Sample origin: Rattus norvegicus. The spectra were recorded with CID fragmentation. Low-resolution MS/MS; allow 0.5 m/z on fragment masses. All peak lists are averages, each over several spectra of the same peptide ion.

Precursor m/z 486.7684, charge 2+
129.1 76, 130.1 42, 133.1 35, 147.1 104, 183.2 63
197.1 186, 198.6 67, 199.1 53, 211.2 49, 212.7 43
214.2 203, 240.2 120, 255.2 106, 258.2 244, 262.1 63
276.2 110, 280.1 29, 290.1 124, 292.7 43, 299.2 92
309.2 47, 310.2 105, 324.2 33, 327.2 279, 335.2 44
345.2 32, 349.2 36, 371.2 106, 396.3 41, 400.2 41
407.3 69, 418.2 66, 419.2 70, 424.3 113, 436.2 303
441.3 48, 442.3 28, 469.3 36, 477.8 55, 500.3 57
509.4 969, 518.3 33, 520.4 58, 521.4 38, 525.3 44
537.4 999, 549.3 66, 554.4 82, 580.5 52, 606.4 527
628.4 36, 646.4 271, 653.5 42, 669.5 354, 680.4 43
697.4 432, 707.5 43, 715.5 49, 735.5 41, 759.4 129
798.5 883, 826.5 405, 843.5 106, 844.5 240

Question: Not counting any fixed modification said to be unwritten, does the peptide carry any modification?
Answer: Yes; carbamidomethylation on C6.

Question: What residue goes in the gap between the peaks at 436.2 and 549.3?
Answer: Observed difference: 113.1. Matching residue: leucine or isoleucine (L/I). Residue mass: 113.1.

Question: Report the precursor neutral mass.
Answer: Take the m/z, subtract 1.00728, multiply what remains by 2, and you get 971.522 Da.

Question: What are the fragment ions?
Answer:
* 147.1 = y1
* 276.2 = y2
* 436.2 = y3
* 549.3 = y4
* 646.4 = y5
* 759.4 = y6
* 214.2 = b2
* 327.2 = b3
* 424.3 = b4
* 537.4 = b5
* 697.4 = b6
* 826.5 = b7
* 129.1 = y1-H2O
* 258.2 = y2-H2O
* 418.2 = y3-H2O
* 419.2 = y3-NH3
* 628.4 = y5-H2O
* 197.1 = b2-NH3
* 309.2 = b3-H2O
* 310.2 = b3-NH3
* 407.3 = b4-NH3
* 520.4 = b5-NH3
* 680.4 = b6-NH3
* 299.2 = a3
* 396.3 = a4
* 477.8 = precursor-H2O++

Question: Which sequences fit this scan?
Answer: GRLPIC[Carbamidomethyl]EK (99%)